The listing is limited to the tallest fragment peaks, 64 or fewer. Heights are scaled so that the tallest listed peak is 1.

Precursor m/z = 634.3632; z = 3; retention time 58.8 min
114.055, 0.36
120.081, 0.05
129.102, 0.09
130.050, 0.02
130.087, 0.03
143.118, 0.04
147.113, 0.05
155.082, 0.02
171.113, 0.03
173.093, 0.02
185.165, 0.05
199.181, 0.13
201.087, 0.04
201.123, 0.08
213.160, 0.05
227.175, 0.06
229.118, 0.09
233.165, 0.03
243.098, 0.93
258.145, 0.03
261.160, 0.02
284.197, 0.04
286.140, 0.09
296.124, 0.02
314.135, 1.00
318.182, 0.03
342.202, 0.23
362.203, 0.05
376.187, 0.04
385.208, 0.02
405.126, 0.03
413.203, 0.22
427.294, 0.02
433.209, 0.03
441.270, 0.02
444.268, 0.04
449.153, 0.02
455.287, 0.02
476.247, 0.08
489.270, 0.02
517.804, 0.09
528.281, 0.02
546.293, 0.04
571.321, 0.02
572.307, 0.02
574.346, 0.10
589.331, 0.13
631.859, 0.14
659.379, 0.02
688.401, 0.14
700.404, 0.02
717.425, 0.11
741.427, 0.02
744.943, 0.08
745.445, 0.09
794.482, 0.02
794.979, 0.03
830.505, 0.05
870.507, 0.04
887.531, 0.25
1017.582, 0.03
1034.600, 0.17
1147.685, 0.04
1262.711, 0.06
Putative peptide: (ac)-AEAVLIDLFGLKLNSQK - 99%
Modified residues: acetylation on the N-terminus
Elemental formula: C87H145N21O26
Calculated mass: 1900.0670 Da
Bond coverage: 15 of 16
Protein match: Purine nucleoside phosphorylase LACC1 (LACC1, Q8IV20)
Location: 2-18
Organism: Homo sapiens
Observed mass: 1900.068 Da
Stretches of unproven order: S15-Q16
Annotated peaks:
- 114.055: b1
- 120.081: F immonium
- 129.102: y1-H2O
- 130.087: y1-NH3
- 143.118: internal-AV-CO
- 147.113: y1
- 171.113: internal-AV
- 173.093: y3-NH3²⁺
- 185.165: internal-VL-CO
- 199.181: internal-LI-CO
- 201.087: internal-EA
- 201.123: internal-ID-CO
- 213.160: internal-VL
- 227.175: internal-LI
- 229.118: internal-ID
- 233.165: internal-LF-CO
- 243.098: b2
- 258.145: y2-NH3
- 261.160: internal-LF
- 284.197: internal-AVL
- 286.140: a3
- 296.124: b3-H2O
- 314.135: b3
- 318.182: internal-LFG
- 342.202: internal-LID
- 362.203: y3
- 376.187: internal-DLF
- 385.208: a4
- 413.203: b4
- 433.209: internal-DLFG
- 441.270: internal-VLID
- 444.268: y8²⁺
- 455.287: internal-LIDL
- 476.247: y4
- 489.270: internal-IDLF
- 517.804: y9²⁺
- 571.321: y5-H2O
- 572.307: y5-NH3
- 574.346: y10²⁺
- 589.331: y5
- 631.859: y11²⁺
- 688.401: y12²⁺
- 700.404: y6-NH3
- 717.425: y6
- 744.943: y13²⁺
- 745.445: y13²⁺ M+1
- 794.482: y14²⁺
- 794.979: y14²⁺ M+1
- 830.505: y7
- 870.507: y8-NH3
- 887.531: y8
- 1017.582: y9-NH3
- 1034.600: y9
- 1147.685: y10
- 1262.711: y11

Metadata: Biological source: Homo sapiens. The proteins had been digested by trypsin. The experiment used HCD for fragmentation.